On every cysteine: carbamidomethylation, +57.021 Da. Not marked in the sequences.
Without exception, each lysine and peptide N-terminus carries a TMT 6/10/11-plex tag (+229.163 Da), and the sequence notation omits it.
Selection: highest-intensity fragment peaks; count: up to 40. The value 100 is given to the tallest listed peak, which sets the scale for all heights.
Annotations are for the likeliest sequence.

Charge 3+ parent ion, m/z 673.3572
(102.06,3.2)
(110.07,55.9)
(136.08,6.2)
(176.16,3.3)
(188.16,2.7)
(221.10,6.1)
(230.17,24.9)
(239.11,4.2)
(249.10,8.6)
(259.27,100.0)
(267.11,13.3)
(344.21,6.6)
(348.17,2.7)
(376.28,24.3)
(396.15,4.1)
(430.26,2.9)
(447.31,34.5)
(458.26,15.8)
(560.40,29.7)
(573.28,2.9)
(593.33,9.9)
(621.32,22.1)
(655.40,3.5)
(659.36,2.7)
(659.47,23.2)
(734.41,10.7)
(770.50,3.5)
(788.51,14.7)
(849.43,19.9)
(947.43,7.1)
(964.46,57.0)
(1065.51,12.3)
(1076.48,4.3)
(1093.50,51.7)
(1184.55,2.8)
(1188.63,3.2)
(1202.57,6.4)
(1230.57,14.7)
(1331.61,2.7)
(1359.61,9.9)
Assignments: {"imm. E": 102.06, "imm. H": 110.07, "imm. Y": 136.08, "intact tag": 230.17, "int(EH-CO)": 239.11, "int(EH-H2O)": 249.10, "int(EH)": 267.11, "b1+": 344.21, "y1+": 376.28, "int(EHE)": 396.15, "a2+": 430.26, "y2+": 447.31, "b2+": 458.26, "y3+": 560.40, "a3+": 593.33, "b3+": 621.32, "y4+": 659.47, "b4+": 734.41, "y5-H2O+": 770.50, "y5+": 788.51, "b5+": 849.43, "b6-NH3+": 947.43, "b6+": 964.46, "a7+": 1065.51, "b7-NH3+": 1076.48, "b7+": 1093.50, "a8+": 1202.57, "b8+": 1230.57, "a9+": 1331.61, "b9+": 1359.61}
Sequence: NNYLDDEHEVIAK - 0.99
Mods: only the fixed ones; Chemical formula: C83[13C]8H142N20[15N]2O29; Theoretical neutral mass: 2017.0522 Da; Species: Bacillus subtilis; Specificity: one end was not made by the enzyme; Order not fixed by the main ion series: none

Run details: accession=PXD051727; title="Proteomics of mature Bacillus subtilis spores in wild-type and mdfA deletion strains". In terms of species, the sample is from Bacillus subtilis PY79. Sample details: strain: PY79; material: mature spores; extract: high pH reversed-phase peptide fraction; fraction: 1. The protein sample was treated with trypsin for digestion. Spectrometer: Orbitrap Fusion.